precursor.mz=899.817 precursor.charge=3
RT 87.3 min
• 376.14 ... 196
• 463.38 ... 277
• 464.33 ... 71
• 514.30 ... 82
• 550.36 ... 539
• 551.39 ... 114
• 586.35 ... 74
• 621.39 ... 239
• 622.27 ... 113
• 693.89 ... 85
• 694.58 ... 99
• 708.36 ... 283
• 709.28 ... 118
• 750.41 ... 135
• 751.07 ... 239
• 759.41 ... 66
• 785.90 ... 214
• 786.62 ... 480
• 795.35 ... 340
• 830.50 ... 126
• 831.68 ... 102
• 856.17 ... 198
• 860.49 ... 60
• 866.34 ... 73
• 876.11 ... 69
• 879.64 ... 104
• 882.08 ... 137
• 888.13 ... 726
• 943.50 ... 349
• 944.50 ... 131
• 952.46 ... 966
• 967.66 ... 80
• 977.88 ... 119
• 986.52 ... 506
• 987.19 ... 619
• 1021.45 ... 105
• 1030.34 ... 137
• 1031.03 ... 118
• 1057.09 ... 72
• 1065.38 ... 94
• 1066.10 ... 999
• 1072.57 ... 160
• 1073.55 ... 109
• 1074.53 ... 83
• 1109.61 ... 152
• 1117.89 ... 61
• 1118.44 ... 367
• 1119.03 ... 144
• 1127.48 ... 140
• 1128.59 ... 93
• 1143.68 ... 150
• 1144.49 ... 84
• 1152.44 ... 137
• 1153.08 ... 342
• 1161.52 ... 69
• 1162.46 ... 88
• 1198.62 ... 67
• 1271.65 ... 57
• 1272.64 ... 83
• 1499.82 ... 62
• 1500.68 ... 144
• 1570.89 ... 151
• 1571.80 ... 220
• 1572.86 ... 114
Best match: [TMT6plex]-GLSVLMLEAQDLAC[Carbamidomethyl]ATSSASSK[TMT6plex] - 99%
PTMs: a TMT 6/10/11-plex tag on the N-terminus, carbamidomethylation on C14 and a TMT 6/10/11-plex tag on K22; Share of listed intensity explained: 51%; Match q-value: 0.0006; From protein: Aerobic glycerol-3-phosphate dehydrogenase (glpD, P13035); Residues: 26-47; Species: Escherichia coli; Order taken from the database: G1-V4, L5-M6, A15-T16
Explained peaks: y1 376.14, y2 463.38, y2 13C 464.33, y3 550.36, y3 13C 551.39, b4 586.35, y4 621.39, y4 13C 622.27, b11++ 693.89, y5 708.36, y5 13C 709.28, b12++ 750.41, b13++ 785.90, y6 795.35, b6 830.50, b14++ 866.34, b7 943.50, b7 13C 944.50, b16++ 952.46, y8 967.66, b17-H2O++ 986.52, b8 1072.57, b8 13C 1073.55, b20++ 1118.44, y9 1127.48, y9 13C 1128.59, b9 1143.68, b9 13C 1144.49, b21++ 1161.52, y10 1198.62, b10 1271.65, b12 1499.82, b13 1570.89

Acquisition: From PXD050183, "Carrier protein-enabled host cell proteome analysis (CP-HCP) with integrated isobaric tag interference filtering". Organism of origin: Escherichia coli. Recorded for this sample: strain: DH5-alpha; material: cell lysate digest; medium: LB broth. The peptides come from proteins digested with trypsin. Setup: Orbitrap Fusion, CID. Fragment masses are of low resolution, good to about 0.5 m/z.